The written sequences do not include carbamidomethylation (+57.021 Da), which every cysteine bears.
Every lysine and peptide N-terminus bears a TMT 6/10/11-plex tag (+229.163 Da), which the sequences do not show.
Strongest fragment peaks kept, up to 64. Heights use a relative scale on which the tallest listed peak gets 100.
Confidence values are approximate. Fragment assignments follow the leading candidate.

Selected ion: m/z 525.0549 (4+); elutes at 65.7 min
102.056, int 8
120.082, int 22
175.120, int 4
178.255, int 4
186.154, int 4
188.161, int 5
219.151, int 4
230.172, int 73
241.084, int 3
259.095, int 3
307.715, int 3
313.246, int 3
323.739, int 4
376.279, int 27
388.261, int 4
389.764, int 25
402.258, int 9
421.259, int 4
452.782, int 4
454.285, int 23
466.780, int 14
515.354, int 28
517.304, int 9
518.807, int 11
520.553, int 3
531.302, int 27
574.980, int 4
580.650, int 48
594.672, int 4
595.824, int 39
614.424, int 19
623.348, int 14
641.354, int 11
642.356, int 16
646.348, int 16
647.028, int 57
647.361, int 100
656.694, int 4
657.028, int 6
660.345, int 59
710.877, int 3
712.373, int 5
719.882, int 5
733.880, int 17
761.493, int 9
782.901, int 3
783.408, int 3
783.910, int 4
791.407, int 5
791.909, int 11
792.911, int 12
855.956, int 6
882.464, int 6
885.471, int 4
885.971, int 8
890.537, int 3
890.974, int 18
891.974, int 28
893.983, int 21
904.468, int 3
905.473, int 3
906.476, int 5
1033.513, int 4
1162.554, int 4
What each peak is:
m/z 376.279: y1+ +K
m/z 389.764: y4++ +FVR
m/z 454.285: y5++ +E
m/z 518.807: y6++ +E
m/z 712.373: y9++ +EEE
m/z 402.258: b3++ +SKE
m/z 466.780: b4++ +E
m/z 531.302: b5++ +E
m/z 595.824: b6++ +E
m/z 660.345: b7++ +E
m/z 733.880: b8++ +F
m/z 783.408: b9++ +V
m/z 515.354: y2-NH3+
m/z 614.424: y3-NH3+
m/z 307.715: y3-NH3++
m/z 761.493: y4-NH3+
m/z 890.537: y5-NH3+
m/z 520.553: precursor-H2O++++
m/z 102.056: E immonium
m/z 120.082: F immonium
m/z 230.172: tag ion
m/z 783.910: b9++ isotope
ID: SKEEEEEFVRK
Certainty: confident
PTMs: only the fixed ones | Molecular formula: C84[13C]12H156N19[15N]3O29 | Monoisotopic mass: 2096.1722 Da | Share of listed intensity explained: 47% | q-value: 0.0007 | Protein: 4Fe-4S ferredoxin (Dhaf_0249, B8G0P8) | Residues: 70-80 | Protein's organism: Desulfitobacterium hafniense | Order taken from the database: S1-K2

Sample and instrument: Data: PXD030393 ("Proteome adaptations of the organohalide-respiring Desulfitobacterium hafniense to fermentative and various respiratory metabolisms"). The sample was obtained from Desulfitobacterium hafniense DCB-2. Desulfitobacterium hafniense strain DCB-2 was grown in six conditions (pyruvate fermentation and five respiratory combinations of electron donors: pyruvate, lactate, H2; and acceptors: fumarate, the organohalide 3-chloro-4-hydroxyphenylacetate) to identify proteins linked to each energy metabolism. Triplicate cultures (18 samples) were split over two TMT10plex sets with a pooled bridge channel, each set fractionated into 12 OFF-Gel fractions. Sample details: strain: DCB-2; material: cells; extract: OFF-Gel peptide fraction; fraction: 03. The peptides come from proteins digested with trypsin. Instrument = Orbitrap Fusion Lumos; fragmentation = HCD.